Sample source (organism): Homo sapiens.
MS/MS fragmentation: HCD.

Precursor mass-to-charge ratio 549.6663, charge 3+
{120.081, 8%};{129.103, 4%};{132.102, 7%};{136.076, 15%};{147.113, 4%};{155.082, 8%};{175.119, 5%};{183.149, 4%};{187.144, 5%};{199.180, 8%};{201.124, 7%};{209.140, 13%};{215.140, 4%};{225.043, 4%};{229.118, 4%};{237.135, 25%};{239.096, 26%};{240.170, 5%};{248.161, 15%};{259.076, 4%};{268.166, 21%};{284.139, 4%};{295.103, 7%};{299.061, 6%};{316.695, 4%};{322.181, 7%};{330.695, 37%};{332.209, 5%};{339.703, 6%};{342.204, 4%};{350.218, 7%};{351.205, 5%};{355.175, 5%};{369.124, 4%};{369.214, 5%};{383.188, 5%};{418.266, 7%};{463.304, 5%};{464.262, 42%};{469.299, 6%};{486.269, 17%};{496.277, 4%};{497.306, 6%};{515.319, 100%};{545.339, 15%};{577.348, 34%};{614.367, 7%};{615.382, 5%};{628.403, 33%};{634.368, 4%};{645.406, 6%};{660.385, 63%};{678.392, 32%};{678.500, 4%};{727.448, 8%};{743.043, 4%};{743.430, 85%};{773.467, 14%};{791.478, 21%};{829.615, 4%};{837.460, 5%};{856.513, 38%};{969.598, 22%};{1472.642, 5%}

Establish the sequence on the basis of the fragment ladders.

The neutral mass calculated from the precursor m/z 549.6663 and charge 3+ is 1645.977 Da.

y ladder as read from the C-terminus, with water plus a proton (19.018) as the base:
y1 147.113: +128.095 = K
y2 248.161: +101.048 = T
y4 418.266: +170.105 = possibly A + V, or G + L/I (order not shown)
y5 515.319: +97.053 = P
y6 628.403: +113.084 = L/I
y7 743.430: +115.027 = D
y8 856.513: +113.083 = L/I
y9 969.598: +113.085 = L/I
Spacing between the final y ion and MH+: 677.39 = a gap (residues unknown)

b series (read from the N-terminus; start 1.007, a proton):
b2 237.135: +236.128 = possibly H + V (order not shown)
b3 350.218: +113.083 = L/I
b4 464.262: +114.044 = N
b5 577.348: +113.086 = L/I
b6 678.392: +101.044 = T
b7 791.478: +113.086 = L/I

Combined: <gap 236.128>LNLTLLDLP<gap 170.105>TK. These steps give only the mass of each gap. Leu and Ile weigh the same, so both are written L.

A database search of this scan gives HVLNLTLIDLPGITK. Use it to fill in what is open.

236.128: HV, 236.127 by calculation
170.105: GI, 170.106 by calculation
Its calculated mass is 1645.977 Da, and the precursor gives 1645.977.

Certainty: 99%
What each peak is: 147.113 [y1], 248.161 [y2], 418.266 [y4], 515.319 [y5], 628.403 [y6], 743.430 [y7], 856.513 [y8], 969.598 [y9], 237.135 [b2], 350.218 [b3], 464.262 [b4], 577.348 [b5], 678.392 [b6], 339.703 [b6++], 791.478 [b7], 129.103 [y1-H2O], 201.124 [y4-NH3++], 497.306 [y5-H2O], 332.209 [b3-H2O], 660.385 [b6-H2O], 330.695 [b6-H2O++], 773.467 [b7-H2O], 209.140 [a2], 155.082 [internal-PG], 187.144 [internal-LT-CO], 215.140 [internal-LT], 229.118 [internal-ID], 268.166 [internal-LPG], 342.204 [internal-LID], 369.214 [internal-PGIT]